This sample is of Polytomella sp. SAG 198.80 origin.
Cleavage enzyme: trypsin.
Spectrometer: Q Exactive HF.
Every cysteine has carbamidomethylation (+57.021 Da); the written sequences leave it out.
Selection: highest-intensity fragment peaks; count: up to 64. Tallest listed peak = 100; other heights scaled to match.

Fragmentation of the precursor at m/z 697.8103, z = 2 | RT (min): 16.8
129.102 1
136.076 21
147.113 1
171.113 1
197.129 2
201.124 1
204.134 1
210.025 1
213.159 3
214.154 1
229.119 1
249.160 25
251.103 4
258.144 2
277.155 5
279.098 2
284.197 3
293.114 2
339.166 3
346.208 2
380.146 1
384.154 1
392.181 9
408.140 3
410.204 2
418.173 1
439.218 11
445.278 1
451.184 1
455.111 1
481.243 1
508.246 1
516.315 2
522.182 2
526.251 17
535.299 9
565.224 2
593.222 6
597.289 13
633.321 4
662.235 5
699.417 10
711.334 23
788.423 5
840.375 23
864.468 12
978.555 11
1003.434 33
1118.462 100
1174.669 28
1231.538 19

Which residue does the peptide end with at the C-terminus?
It is lysine (K).

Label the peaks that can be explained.
147.11  y1 +K
439.22  y3 +YE
526.25  y4 +S
597.29  y5 +A
711.33  y6 +N
840.38  y7 +E
1003.43  y8 +Y
1118.46  y9 +D
1231.54  y10 +L
277.16  b2 +YL
392.18  b3 +D
129.10  y1-H2O
258.14  y2-H2O
508.25  y4-H2O
249.16  a2
201.12  int LD-CO
229.12  int LD
251.10  int SY
279.10  int DY
293.11  int YE
380.15  int SYE
408.14  int DYE
451.18  int ASYE
522.18  int DYEN
136.08  imm Y

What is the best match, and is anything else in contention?
YLDYENASYEK (near certain)

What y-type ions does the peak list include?
y1, y3, y4, y5, y6, y7, y8, y9 and y10.